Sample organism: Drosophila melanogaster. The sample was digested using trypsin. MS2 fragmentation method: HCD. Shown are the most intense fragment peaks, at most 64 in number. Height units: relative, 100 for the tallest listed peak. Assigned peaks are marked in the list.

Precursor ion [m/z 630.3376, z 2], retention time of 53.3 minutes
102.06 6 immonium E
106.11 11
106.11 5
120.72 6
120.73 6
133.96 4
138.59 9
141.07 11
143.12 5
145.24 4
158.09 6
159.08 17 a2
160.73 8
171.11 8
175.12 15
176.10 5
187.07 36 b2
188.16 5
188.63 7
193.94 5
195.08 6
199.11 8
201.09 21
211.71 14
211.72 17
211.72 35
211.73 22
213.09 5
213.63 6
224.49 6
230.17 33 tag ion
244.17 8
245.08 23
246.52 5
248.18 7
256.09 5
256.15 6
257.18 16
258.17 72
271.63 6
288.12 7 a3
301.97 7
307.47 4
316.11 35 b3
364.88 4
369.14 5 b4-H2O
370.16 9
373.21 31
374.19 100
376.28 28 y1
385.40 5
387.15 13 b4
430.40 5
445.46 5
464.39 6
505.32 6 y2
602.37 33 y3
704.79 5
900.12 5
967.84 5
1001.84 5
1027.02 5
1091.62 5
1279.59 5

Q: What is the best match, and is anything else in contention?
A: ADEAVATPEK(+229.16)
How sure: 0.99